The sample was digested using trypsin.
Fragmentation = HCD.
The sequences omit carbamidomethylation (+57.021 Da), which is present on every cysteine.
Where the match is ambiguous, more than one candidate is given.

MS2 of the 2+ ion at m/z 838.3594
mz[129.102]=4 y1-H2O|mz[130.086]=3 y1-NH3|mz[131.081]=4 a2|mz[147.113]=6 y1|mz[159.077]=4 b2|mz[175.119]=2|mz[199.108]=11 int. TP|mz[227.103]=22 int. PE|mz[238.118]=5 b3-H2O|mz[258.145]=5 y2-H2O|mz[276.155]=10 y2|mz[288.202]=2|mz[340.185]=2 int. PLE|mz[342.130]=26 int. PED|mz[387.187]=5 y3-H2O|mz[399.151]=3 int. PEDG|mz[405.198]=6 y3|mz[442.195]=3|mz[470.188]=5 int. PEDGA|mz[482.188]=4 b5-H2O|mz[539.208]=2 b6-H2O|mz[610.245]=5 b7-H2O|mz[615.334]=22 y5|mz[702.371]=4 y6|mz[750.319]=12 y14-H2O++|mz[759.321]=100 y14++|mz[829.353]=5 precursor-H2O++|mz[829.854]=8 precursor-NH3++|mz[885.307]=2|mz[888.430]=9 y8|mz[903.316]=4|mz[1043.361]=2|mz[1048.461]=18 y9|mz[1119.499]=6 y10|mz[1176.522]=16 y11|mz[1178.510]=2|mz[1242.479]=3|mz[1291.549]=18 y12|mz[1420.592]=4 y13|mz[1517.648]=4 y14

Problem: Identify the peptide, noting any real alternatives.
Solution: GTPEDGACEGSPLEEK - firm

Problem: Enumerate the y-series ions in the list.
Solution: y1, y2, y3, y5, y6, y8, y9, y10, y11, y12, y13 and y14.

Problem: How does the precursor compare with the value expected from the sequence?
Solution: The error is 0.0 ppm, given a calculated m/z of 838.3594.

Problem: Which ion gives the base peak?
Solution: It is y14++ at m/z 759.321: the last 14 residues (PEDGACEGSPLEEK), charge 2+.